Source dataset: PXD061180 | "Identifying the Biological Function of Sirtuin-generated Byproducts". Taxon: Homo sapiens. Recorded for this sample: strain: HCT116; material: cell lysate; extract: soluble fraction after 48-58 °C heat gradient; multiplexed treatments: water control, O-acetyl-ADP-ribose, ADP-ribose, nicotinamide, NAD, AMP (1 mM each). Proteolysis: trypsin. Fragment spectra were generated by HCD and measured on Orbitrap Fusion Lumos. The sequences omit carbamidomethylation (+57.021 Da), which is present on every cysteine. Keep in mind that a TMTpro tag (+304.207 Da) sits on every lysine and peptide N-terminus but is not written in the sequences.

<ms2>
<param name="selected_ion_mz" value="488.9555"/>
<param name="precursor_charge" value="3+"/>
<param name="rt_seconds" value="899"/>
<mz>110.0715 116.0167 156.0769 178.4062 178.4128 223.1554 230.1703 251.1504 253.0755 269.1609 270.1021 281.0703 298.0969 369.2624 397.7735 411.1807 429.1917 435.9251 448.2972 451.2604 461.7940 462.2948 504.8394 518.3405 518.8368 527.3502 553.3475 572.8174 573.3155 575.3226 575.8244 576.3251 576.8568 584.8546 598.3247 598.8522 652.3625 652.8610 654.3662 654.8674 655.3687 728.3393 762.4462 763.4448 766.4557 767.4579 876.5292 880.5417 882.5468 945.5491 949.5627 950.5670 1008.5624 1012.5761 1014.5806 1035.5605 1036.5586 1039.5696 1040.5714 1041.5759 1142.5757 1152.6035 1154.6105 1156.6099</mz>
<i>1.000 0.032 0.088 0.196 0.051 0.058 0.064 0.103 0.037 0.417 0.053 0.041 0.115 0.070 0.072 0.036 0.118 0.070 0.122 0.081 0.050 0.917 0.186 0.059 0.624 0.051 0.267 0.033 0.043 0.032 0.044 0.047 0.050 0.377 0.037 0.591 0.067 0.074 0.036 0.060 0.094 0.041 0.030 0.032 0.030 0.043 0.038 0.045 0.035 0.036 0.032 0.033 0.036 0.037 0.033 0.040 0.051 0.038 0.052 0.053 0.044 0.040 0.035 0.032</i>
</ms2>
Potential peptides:
1. KGEICHL (prob. 0.95)
Molecular formula: C52[13C]14H111N13[15N]4O17S | Calculated monoisotopic mass: 1463.8416 Da | Explained intensity: 56% | Bond coverage: 5 of 6 | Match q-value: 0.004 | Organism: Homo sapiens | Measured neutral mass: 1463.845 Da | Termini: one end was not made by the enzyme
Labelled peaks: {"110.0715": "Imm-H", "251.1504": "y2-H2O", "269.1609": "y2", "270.1021": "int. CH-CO", "298.0969": "int. CH", "369.2624": "b1++", "397.7735": "b2++", "411.1807": "y3-H2O", "429.1917": "y3", "462.2948": "b3++", "518.8368": "b4++", "598.8522": "b5++", "728.3393": "y6"}